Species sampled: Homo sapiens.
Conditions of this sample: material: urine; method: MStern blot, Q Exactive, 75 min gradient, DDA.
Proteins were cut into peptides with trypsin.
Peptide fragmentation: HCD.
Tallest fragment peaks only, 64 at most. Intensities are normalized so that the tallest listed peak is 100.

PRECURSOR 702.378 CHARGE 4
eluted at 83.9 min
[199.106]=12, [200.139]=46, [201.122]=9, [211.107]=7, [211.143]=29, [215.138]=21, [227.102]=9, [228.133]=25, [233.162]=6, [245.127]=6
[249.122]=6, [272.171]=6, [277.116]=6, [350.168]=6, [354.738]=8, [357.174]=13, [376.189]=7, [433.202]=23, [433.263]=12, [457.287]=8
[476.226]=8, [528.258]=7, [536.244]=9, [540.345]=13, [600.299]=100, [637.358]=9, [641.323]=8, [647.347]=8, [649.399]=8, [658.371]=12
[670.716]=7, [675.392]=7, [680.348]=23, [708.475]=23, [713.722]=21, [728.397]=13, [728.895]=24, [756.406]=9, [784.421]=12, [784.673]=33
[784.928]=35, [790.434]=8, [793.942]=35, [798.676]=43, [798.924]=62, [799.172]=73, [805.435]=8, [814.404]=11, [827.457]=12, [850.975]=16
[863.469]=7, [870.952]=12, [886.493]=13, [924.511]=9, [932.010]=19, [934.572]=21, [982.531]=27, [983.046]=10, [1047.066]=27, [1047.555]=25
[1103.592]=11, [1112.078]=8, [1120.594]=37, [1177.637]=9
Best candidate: NLEPLFETYLSVLRKQLDTLGNDK
Reliability: highly likely, 90%
Molecular formula: C126H204N32O40
Monoisotopic mass: 2805.4913 Da
Matched intensity: 27%
Source protein: Keratin, type II cytoskeletal 4 (KRT4, P19013)
Order taken from the database: N1-L2, P4-L5, Y9-L10, S11-D18, T19-L20, N22-K24
Identified fragments:
y3: 376.189
y4: 433.202
y6: 647.347
y14++: 793.942
y16++: 932.010
y17++: 982.531
y18++: 1047.066
y19++: 1120.594
b2: 228.133
b3: 357.174
y14-H2O++: 784.928
y19-NH3++: 1112.078
b2-NH3: 211.107
a2: 200.139